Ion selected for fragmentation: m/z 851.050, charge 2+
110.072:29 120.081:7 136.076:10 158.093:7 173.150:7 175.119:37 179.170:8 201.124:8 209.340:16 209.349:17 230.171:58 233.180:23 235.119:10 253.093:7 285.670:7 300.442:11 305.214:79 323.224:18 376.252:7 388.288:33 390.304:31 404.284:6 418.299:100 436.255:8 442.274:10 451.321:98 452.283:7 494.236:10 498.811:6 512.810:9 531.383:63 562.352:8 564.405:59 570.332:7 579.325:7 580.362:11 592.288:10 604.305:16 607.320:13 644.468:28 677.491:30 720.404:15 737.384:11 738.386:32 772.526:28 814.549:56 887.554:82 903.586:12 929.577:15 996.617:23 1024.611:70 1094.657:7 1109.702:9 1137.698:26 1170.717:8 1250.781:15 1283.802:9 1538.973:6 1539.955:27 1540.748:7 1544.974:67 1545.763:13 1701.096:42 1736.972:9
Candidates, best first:
1. [TMTpro]-LILQN[Deamidated]HILK[TMTpro] - confident
Theoretical neutral mass: 1700.0846 Da; Share of listed intensity explained: 61%; Backbone bonds with an ion: 8 of 8; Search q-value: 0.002; Taxon: Homo sapiens; Precursor neutral mass: 1700.085 Da; Order not fixed by the main ion series: none
Identified fragments:
110.072 29 Imm-H
120.081 7 ?
136.076 10 ?
158.093 7 ?
173.150 7 ?
175.119 37 ?
179.170 8 ?
201.124 8 ?
209.340 16 ?
209.349 17 ?
230.171 58 ?
233.180 23 ?
235.119 10 ?
253.093 7 int(N[Deamidated]H)
285.670 7 ?
300.442 11 ?
305.214 79 intact tag
323.224 18 ?
376.252 7 ?
388.288 33 ?
390.304 31 a1
404.284 6 ?
418.299 100 b1
436.255 8 ?
442.274 10 ?
451.321 98 y1
452.283 7 ?
494.236 10 int(LQN[Deamidated]H)
498.811 6 ?
512.810 9 b6++
531.383 63 b2
562.352 8 ?
564.405 59 y2
570.332 7 ?
579.325 7 ?
580.362 11 ?
592.288 10 ?
604.305 16 ?
607.320 13 ?
644.468 28 b3
677.491 30 y3
720.404 15 ?
737.384 11 ?
738.386 32 ?
772.526 28 b4
814.549 56 y4
887.554 82 b5
903.586 12 ?
929.577 15 y5
996.617 23 a6
1024.611 70 b6
1094.657 7 ?
1109.702 9 a7
1137.698 26 b7
1170.717 8 y7
1250.781 15 b8
1283.802 9 y8
1538.973 6 ?
1539.955 27 ?
1540.748 7 ?
1544.974 67 ?
1545.763 13 ?
1701.096 42 precursor
1736.972 9 ?

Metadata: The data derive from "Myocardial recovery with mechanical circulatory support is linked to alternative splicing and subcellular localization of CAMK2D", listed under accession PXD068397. Biological source: Homo sapiens. The peptides come from proteins digested with trypsin. Run on Q Exactive HF-X. The peak lists were processed by MaxQuant, which moves fragments of known charge to their 1+ m/z.